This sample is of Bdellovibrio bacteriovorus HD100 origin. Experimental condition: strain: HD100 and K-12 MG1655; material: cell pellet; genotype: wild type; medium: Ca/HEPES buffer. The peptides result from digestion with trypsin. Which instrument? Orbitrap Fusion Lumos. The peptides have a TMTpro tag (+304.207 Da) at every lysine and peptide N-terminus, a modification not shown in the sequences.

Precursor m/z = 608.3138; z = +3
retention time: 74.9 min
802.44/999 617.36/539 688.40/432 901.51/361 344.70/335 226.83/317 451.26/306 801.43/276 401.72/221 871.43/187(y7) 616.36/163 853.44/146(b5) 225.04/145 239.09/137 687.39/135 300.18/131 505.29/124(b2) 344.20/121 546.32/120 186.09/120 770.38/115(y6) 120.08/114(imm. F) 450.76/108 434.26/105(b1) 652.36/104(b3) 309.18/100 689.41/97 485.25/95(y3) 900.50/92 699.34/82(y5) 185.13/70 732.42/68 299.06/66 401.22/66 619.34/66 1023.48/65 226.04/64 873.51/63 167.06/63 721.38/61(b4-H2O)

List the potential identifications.
EAFSNVTAVDFYR (high)
Probable co-eluting peptide: GPSAANVIAL [z=2] - b3 (546.32); b4 (617.36); b5 (688.40); b6 (802.44); b7 (901.51)